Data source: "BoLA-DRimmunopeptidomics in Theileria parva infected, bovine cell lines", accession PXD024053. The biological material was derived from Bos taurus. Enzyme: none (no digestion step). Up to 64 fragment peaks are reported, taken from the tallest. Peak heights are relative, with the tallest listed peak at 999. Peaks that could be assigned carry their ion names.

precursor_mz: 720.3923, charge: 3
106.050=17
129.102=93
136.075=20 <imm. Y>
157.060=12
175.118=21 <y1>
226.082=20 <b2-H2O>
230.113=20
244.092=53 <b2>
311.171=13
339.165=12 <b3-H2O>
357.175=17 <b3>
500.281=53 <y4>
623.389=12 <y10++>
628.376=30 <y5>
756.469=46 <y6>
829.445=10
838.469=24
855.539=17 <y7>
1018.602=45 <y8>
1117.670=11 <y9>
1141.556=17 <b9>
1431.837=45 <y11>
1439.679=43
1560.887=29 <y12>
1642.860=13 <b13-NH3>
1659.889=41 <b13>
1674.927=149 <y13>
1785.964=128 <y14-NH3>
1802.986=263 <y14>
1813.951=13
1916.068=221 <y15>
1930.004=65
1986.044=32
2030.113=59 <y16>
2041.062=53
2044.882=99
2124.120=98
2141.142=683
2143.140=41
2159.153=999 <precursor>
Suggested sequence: ENIQNEWKVYVKKPLDR
Estimated probability: 99%
Modified residues: none
Calculated mass: 2158.1535 Da
Error: +0.7 ppm
Matched intensity: 64%
Order not fixed by the main ion series: P14-D16